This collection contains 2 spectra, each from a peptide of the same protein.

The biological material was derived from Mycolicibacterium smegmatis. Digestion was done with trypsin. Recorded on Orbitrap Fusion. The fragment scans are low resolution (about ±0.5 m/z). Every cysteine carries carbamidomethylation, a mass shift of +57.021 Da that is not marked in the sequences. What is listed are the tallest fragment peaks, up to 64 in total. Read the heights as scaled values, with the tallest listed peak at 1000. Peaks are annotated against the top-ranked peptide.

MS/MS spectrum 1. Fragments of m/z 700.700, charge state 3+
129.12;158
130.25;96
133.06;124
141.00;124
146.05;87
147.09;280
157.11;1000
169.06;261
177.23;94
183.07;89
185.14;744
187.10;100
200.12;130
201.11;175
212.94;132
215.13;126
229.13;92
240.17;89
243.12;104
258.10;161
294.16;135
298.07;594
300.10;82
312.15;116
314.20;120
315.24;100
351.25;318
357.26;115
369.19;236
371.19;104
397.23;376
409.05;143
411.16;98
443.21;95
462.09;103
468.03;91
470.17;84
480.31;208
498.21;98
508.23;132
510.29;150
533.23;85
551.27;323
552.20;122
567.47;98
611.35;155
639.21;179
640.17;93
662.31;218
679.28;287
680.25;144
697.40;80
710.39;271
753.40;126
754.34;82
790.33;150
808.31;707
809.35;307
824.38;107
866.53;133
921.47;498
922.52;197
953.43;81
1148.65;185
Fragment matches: 147.09 -> y1 | 294.16 -> y2 | 351.25 -> y3 | 480.31 -> y4 | 551.27 -> y5 | 679.28 -> y6 | 808.31 -> y7 | 921.47 -> y8 | 1148.65 -> y10 | 185.14 -> b2 | 314.20 -> b3 | 411.16 -> b4 | 611.35 -> b6 | 710.39 -> b7 | 129.12 -> y1-H2O | 662.31 -> y6-NH3 | 866.53 -> b16-H2O^2+ | 157.11 -> a2 | 552.20 -> y5 M+1 | 680.25 -> y6 M+1 | 809.35 -> y7 M+1 | 922.52 -> y8 M+1
Likeliest peptide: ALEPAEVLENLLEQAEGFK
Estimated confidence: confident, 99%

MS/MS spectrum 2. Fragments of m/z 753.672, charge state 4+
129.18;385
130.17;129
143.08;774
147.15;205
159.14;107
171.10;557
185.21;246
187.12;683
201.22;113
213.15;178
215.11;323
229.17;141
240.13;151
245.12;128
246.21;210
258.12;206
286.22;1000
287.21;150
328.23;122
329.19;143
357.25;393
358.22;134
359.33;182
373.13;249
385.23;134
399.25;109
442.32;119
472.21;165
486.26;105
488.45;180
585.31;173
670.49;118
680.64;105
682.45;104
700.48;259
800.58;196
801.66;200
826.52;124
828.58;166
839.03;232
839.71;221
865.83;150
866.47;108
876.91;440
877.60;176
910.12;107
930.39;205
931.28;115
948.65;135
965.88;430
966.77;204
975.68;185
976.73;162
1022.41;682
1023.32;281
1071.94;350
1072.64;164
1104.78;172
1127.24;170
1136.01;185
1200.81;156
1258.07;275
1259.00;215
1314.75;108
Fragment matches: 147.15 -> y1 | 246.21 -> y2 | 359.33 -> y3 | 700.48 -> y6 | 828.58 -> y7 | 975.68 -> y8 | 488.45 -> y8^2+ | 1104.78 -> y9 | 680.64 -> y12^2+ | 801.66 -> y14^2+ | 865.83 -> y15^2+ | 930.39 -> y16^2+ | 965.88 -> y17^2+ | 1022.41 -> y18^2+ | 1071.94 -> y19^2+ | 1136.01 -> y20^2+ | 1258.07 -> y22^2+ | 839.03 -> y22^3+ | 876.91 -> y23^3+ | 171.10 -> b2 | 286.22 -> b3 | 385.23 -> b4 | 129.18 -> y1-H2O | 229.17 -> y2-NH3 | 682.45 -> y6-H2O | 143.08 -> a2 | 258.12 -> a3 | 357.25 -> a4 | 585.31 -> a6
Likeliest peptide: VADVLDEQVLAEKIEAALEFKNQVLVK
Estimated confidence: confident, 99%

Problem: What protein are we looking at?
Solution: Adenylosuccinate synthetase (purA, A0QQH7).

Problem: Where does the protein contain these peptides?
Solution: VADVLDEQVLAEKIEAALEFKNQVLVK (148-174), ALEPAEVLENLLEQAEGFK (180-198).

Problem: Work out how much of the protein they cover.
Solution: Coverage = 46/431 residues = 11%.